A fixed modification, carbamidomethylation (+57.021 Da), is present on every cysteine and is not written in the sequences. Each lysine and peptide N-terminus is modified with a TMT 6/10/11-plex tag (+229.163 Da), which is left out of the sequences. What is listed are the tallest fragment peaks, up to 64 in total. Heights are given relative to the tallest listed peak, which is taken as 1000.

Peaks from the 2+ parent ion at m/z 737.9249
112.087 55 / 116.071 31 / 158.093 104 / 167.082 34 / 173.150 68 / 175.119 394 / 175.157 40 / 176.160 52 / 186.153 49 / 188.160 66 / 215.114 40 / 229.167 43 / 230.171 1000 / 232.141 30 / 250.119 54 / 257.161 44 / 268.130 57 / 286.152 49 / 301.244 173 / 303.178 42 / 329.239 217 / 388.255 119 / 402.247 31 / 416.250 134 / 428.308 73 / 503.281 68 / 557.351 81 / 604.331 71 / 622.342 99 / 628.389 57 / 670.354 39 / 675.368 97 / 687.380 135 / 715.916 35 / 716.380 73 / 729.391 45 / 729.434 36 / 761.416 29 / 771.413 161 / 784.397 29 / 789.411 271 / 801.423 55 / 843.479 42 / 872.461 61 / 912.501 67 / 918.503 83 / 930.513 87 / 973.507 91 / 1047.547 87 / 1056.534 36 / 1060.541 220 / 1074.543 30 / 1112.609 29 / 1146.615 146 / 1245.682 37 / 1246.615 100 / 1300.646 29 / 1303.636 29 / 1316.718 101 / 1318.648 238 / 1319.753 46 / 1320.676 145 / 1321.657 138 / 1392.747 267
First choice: VVEATNSVTAVR [0.99]
Modifications: only the fixed ones; Molecular formula: C60[13C]4H112N17[15N]O21; Monoisotopic mass: 1473.8354 Da; Mass error: -0.1 ppm; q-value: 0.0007; Protein's organism: Homo sapiens; Precursor neutral mass: 1473.835 Da; Order taken from the database: V8-V11
Fragment assignments:
112.087 55 (Imm-R-NH3) / 116.071 31 (?) / 158.093 104 (y1-NH3) / 167.082 34 (?) / 173.150 68 (?) / 175.119 394 (y1) / 175.157 40 (?) / 176.160 52 (?) / 186.153 49 (?) / 188.160 66 (?) / 215.114 40 (?) / 229.167 43 (?) / 230.171 1000 (cleaved tag) / 232.141 30 (?) / 250.119 54 (?) / 257.161 44 (y2-NH3) / 268.130 57 (?) / 286.152 49 (?) / 301.244 173 (a1) / 303.178 42 (?) / 329.239 217 (b1) / 388.255 119 (?) / 402.247 31 (?) / 416.250 134 (?) / 428.308 73 (b2) / 503.281 68 (?) / 557.351 81 (b3) / 604.331 71 (?) / 622.342 99 (?) / 628.389 57 (b4) / 670.354 39 (?) / 675.368 97 (?) / 687.380 135 (?) / 715.916 35 (?) / 716.380 73 (?) / 729.391 45 (y7-NH3) / 729.434 36 (b5) / 761.416 29 (?) / 771.413 161 (?) / 784.397 29 (?) / 789.411 271 (?) / 801.423 55 (?) / 843.479 42 (b6) / 872.461 61 (?) / 912.501 67 (b7-H2O) / 918.503 83 (y9) / 930.513 87 (b7) / 973.507 91 (?) / 1047.547 87 (y10) / 1056.534 36 (?) / 1060.541 220 (?) / 1074.543 30 (?) / 1112.609 29 (b9-H2O) / 1146.615 146 (y11) / 1245.682 37 (?) / 1246.615 100 (?) / 1300.646 29 (?) / 1303.636 29 (?) / 1316.718 101 (?) / 1318.648 238 (?) / 1319.753 46 (?) / 1320.676 145 (?) / 1321.657 138 (?) / 1392.747 267 (?)

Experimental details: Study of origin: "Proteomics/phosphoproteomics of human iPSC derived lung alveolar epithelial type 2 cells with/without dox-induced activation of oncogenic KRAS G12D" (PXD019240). Organism(s): Homo sapiens. Sample details: strain: iPSC line with NKX2-1 GFP and SFTPC tdTomato reporters; material: iPSC-derived alveolar epithelial type 2 cells; genotype: doxycycline-inducible KRAS G12D in AAVS1; extract: whole proteome; tmt mix: doxycycline vs vehicle. The sample was digested using trypsin. Spectra from Q Exactive HF-X. These are deconvoluted peaks, so an ion of higher charge, the precursor included, can appear at its 1+ m/z.